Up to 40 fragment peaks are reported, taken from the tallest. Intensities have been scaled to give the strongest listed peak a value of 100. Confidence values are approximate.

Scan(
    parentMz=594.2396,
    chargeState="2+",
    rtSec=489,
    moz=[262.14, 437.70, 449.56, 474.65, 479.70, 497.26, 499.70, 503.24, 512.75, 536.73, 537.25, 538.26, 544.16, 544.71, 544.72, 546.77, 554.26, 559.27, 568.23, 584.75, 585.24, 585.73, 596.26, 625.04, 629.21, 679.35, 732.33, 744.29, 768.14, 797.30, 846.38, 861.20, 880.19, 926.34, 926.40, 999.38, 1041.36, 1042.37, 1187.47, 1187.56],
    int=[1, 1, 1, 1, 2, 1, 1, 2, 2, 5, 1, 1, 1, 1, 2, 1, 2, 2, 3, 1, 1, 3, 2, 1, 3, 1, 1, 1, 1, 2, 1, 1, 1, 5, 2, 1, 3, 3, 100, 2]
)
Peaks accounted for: 1187.47: prec, 536.73: y9^2, 926.34: b8, 1042.37: b9 13C, 585.73: prec-17^2, 1041.36: b9, 629.21: b5, 797.30: b7, 559.27: y5, 479.70: y7^2, 585.24: prec-18^2, 499.70: y8-17^2, 262.14: y2
Top hit: DGGY[+79.9663]RPAEDK (prob. 0.99)
Mods: phosphorylation on Y4 | Formula: C46H71N14O21P | Explained intensity: 77% | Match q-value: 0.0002 | From protein: E3 SUMO-protein ligase ZBED1 (ZBED1, O96006) | Organism: Homo sapiens | Measured neutral mass: 1186.465 Da

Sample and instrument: Sample: Homo sapiens. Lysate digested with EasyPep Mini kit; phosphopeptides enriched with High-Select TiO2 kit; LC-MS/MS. The sample: strain: HEK293T; material: cell lysate; extract: TiO2 phosphopeptide enrichment. Cleaved with trypsin.